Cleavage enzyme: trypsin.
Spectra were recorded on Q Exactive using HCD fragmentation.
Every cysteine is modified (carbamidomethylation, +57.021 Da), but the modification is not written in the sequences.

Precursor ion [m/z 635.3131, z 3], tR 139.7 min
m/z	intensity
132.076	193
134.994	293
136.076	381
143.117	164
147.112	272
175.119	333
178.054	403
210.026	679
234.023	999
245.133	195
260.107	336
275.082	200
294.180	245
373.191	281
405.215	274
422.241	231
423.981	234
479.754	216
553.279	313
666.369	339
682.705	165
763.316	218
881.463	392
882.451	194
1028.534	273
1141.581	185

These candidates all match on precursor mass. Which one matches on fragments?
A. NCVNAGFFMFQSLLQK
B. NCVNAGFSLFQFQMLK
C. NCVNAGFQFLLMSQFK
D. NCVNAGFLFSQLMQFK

D
In terms of matched b and y ions, the counts are 3 for A, 4 for B, 5 for C and 9 for D.

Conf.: high, 99%
Annotated peaks: y7 at 881.463, y5 at 666.369, y4 at 553.279, int(QLM) at 373.191, y3-NH3 at 405.215, y8 at 1028.534, y1 at 147.112, y2 at 294.180, y3 at 422.241, b7 at 763.316, b2 at 275.082